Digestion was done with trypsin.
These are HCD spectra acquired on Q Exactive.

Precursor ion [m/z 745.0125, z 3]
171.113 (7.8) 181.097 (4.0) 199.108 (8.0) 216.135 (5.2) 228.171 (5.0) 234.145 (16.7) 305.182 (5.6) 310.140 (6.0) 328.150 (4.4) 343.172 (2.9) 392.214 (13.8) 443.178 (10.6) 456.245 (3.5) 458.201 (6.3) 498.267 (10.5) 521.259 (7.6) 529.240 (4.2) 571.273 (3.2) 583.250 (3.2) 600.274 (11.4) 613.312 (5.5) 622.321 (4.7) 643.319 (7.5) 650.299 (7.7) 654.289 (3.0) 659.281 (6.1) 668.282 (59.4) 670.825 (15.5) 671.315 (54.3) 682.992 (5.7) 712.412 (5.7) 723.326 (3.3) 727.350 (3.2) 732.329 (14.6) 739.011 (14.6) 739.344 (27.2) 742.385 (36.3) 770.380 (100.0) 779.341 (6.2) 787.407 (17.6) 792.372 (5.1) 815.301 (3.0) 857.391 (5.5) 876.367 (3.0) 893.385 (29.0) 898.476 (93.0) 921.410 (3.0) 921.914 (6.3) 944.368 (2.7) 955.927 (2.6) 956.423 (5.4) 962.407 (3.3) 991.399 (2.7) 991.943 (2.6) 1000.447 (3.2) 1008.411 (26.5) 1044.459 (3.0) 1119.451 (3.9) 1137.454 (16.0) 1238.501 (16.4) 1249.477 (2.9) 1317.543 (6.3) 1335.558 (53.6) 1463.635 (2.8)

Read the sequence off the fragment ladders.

Precursor m/z = 745.0125, charge = 3+, neutral mass = 2232.016 Da.

y series (read from the C-terminus; start 19.018, water plus a proton):
y2 234.145: +215.127 = possibly K + S (order not shown)
y3 305.182: +71.037 = A
y4 392.214: +87.032 = S
y5 521.259: +129.045 = E
y6 650.299: +129.040 = E
y7 779.341: +129.042 = E
y8 893.385: +114.044 = N
y9 1008.411: +115.026 = possibly D
y10 1137.454: +129.043 = E
y11 1238.501: +101.047 = T
y12 1335.558: +97.057 = P
Going from the last y ion to the whole peptide (MH+): 897.46 = an open gap

b ladder, starting at 1.007 for a proton, read from the N-terminus:
b(n) 343.172: +342.165 = possibly R + W (order not shown)
b(n) 458.201: +115.029 = D
b(n) 529.240: +71.039 = A
b(n) 600.274: +71.034 = A
b(n) 671.315: +71.041 = A
b(n) 770.380: +99.065 = V
b(n) 898.476: +128.096 = K

That gives <gap 342.165>DAAAVKPTE<gap 115.026>NEEESA<gap 215.127>; these steps do not settle the rest.

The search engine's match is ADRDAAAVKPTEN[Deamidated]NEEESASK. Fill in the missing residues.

ADR weighs 342.165, for the gap of 342.165.
N[Deamidated] weighs 115.027, for the gap of 115.026.
SK weighs 215.127, for the gap of 215.127.
Its calculated mass is 2232.014 Da, and the precursor gives 2232.016.

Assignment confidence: 99%
Fragment ions: {"int AV": 171.113, "int PT-H2O": 181.097, "int PT": 199.108, "y2-H2O": 216.135, "int VK": 228.171, "y2": 234.145, "y3": 305.182, "int PTE-H2O": 310.140, "int PTE": 328.150, "b3": 343.172, "y4": 392.214, "int PTEN[Deamidated]": 443.178, "int KPTE": 456.245, "b4": 458.201, "b10^2+": 498.267, "y5": 521.259, "b5": 529.240, "b6-NH3": 583.250, "b6": 600.274, "b12^2+": 613.312, "a7": 643.319, "y6": 650.299, "b7-NH3": 654.289, "y12-H2O^2+": 659.281, "y12^2+": 668.282, "b13^2+": 670.825, "b7": 671.315, "y19^3+": 682.992, "y13-H2O^2+": 723.326, "y13^2+": 732.329, "p-H2O^3+": 739.011, "p-NH3^3+": 739.344, "a8": 742.385, "b8": 770.380, "y7": 779.341, "b15^2+": 792.372, "y8-NH3": 876.367, "y8": 893.385, "b9": 898.476, "b17^2+": 921.410, "b17^2+ 13C": 921.914, "b18-H2O^2+": 955.927, "b18-NH3^2+": 956.423, "b19^2+": 1000.447, "y9": 1008.411, "y10-H2O": 1119.451, "y10": 1137.454, "y11": 1238.501, "y12-H2O": 1317.543, "y12": 1335.558}